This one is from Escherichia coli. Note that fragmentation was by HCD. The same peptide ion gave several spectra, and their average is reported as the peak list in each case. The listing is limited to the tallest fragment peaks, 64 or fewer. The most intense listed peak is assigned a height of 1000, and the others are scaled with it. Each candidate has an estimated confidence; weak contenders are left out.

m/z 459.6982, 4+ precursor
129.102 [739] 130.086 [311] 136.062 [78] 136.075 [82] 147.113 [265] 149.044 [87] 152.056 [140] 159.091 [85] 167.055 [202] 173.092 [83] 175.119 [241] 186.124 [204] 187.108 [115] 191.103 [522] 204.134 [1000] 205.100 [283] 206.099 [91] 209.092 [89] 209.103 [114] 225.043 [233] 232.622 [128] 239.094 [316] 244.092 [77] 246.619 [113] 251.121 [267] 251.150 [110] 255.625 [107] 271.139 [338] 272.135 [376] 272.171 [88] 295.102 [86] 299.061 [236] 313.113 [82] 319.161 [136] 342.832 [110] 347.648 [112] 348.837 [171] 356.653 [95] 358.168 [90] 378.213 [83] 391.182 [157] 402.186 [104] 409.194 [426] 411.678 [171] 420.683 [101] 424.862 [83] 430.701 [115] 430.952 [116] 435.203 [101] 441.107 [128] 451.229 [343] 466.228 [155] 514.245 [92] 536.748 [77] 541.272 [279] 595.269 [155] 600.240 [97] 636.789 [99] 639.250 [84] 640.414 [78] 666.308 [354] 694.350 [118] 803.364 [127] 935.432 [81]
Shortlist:
- RDHTSDQLH[Phospho]AEFDGK (0.99)
Calculated monoisotopic mass: 1834.7636 Da | Bond coverage: 11 of 14 | Species: Escherichia coli | Order not fixed by the main ion series: R1-D2, S5-D6, L8-H9
Peak labels: [(129.102, "y1-H2O"), (130.086, "y1-NH3"), (147.113, "y1"), (186.124, "y2-H2O"), (187.108, "y2-NH3"), (204.134, "y2"), (205.100, "b3(2+)"), (246.619, "b4-H2O(2+)"), (255.625, "b4(2+)"), (272.135, "b2"), (319.161, "y3"), (347.648, "b6-H2O(2+)"), (356.653, "b6(2+)"), (391.182, "b3-H2O"), (409.194, "b3"), (411.678, "b7-H2O(2+)"), (420.683, "b7(2+)"), (435.203, "precursor-H3PO4(4+)"), (466.228, "y4"), (595.269, "y5"), (666.308, "y6"), (935.432, "b8-H2O")]